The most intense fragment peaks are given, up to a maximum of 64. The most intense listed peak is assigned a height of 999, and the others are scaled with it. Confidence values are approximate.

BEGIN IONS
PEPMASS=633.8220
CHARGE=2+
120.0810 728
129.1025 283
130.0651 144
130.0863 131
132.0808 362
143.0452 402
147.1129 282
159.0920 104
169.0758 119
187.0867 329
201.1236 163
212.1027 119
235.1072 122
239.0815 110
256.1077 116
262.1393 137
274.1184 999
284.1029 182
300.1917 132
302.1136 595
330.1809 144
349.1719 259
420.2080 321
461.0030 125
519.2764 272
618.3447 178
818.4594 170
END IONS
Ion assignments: 147.11 y1, 262.14 y2, 349.17 y3, 420.21 y4, 519.28 y5, 618.34 y6, 818.46 y8, 302.11 b2, 129.10 y1-H2O, 130.09 y1-NH3, 284.10 b2-H2O, 274.12 a2, 201.12 SI internal, 235.11 FS internal, 300.19 SIV internal, 120.08 Imm-F, 159.09 Imm-W
Sequences that fit:
1. DWFSIVVASDK (99%)
PTMs: none | Calculated monoisotopic mass: 1265.6292 Da | Cleavages seen: 8 of 10 | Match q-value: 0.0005 | Observed mass: 1265.629 Da | Residues whose order the peaks leave open: D1-W2, S4-I5

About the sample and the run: The biological source of the sample is Rattus norvegicus. The sample: method: nanoLC-MS/MS, data-dependent acquisition, label-free. Protein digestion was performed with trypsin.